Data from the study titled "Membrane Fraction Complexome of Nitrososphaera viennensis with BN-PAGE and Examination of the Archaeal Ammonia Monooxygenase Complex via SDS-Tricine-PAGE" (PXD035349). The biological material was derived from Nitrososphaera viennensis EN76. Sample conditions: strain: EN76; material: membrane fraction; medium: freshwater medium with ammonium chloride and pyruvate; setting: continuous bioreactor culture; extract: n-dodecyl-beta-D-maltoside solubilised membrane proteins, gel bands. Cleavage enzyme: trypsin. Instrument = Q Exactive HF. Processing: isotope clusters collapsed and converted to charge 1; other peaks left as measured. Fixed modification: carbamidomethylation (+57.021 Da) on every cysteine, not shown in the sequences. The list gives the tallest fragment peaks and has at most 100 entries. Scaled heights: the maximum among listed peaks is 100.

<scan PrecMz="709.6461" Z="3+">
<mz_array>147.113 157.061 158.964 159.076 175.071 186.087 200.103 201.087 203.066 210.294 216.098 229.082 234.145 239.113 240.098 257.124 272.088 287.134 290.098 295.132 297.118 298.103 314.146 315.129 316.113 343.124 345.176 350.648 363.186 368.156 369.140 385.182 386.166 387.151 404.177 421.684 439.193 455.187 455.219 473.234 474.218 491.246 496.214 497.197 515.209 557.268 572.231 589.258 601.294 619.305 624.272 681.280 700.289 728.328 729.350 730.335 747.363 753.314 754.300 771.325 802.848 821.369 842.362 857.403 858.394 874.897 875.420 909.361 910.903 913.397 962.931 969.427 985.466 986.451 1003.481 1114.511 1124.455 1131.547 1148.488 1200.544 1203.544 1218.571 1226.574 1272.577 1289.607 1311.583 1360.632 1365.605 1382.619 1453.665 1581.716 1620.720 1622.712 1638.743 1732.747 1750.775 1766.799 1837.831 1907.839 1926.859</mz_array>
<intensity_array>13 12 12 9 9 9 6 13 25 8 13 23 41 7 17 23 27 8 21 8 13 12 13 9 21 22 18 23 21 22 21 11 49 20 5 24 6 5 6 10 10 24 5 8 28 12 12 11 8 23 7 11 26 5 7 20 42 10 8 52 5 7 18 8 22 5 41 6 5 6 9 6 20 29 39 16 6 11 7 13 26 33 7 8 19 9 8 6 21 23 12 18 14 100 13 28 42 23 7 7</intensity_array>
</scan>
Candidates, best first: no reliable match
Precursor neutral mass: 2125.916 Da